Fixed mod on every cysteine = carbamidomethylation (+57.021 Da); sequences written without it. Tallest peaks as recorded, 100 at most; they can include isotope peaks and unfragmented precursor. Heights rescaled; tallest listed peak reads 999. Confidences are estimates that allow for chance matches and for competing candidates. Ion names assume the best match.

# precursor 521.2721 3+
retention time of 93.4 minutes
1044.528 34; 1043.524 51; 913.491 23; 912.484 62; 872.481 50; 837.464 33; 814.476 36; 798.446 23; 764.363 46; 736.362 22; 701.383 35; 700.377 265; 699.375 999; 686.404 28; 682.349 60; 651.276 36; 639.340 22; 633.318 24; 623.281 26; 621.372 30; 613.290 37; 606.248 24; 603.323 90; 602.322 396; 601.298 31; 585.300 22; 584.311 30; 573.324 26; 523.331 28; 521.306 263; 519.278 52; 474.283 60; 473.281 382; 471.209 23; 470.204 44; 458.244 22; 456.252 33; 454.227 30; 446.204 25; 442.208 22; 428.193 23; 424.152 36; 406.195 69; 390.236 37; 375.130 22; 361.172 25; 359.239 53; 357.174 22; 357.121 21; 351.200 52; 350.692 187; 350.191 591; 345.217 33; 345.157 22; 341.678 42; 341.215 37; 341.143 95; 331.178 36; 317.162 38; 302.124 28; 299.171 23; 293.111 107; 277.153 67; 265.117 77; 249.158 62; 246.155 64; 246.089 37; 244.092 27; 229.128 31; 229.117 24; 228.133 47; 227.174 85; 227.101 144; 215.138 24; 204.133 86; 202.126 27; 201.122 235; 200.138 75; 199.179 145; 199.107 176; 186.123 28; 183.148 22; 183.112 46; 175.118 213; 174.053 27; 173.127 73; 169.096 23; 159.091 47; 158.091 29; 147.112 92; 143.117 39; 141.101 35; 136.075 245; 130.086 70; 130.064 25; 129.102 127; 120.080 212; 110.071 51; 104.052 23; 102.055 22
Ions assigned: 175.118 y1 | 246.155 y2 | 359.239 y3 | 473.281 y4 | 602.322 y5 | 699.375 y6 | 350.191 y6^2 | 798.446 y7 | 912.484 y9 | 1043.524 y10 | 227.174 b2 | 390.236 b3 | 519.278 b4 | 764.363 b7 | 158.091 y1-NH3 | 229.128 y2-NH3 | 456.252 y4-NH3 | 584.311 y5-H2O | 585.300 y5-NH3 | 682.349 y6-NH3 | 341.678 y6-NH3^2 | 199.179 a2 | 736.362 a7 | 199.107 internal PE-CO | 200.138 internal NI-CO | 227.101 internal PE | 228.133 internal NI | 244.092 internal EN | 246.089 internal MGG | 249.158 internal LY-CO | 265.117 internal YE-CO | 277.153 internal LY | 293.111 internal YE | 299.171 internal NIA | 341.143 internal PEN | 345.157 internal MGGV | 357.174 internal ENI | 375.130 internal EMGG | 406.195 internal LYE | 424.152 internal YEM | 454.227 internal PENI | 102.055 immonium E | 104.052 immonium M | 136.075 immonium Y | 350.692 y6^2 iso1 | 474.283 y4 iso1 | 603.323 y5 iso1 | 700.377 y6 iso1 | 701.383 y6 iso2 | 913.491 y9 iso1 | 1044.528 y10 iso1
Top candidate: ILYEMGGVPENIAR
Certainty: secure, 99%
Other candidates: none found
Elemental formula: C69H112N18O21S; Theoretical neutral mass: 1560.7970 Da; Error: -1.6 ppm; Bond coverage: 11 of 13; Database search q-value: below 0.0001; From protein: Large ribosomal subunit protein uL16c (rpl16, P56793); Order taken from the database: none

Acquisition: Peptides were generated by digestion with trypsin. Spectra from Q Exactive HF, fragmentation method HCD.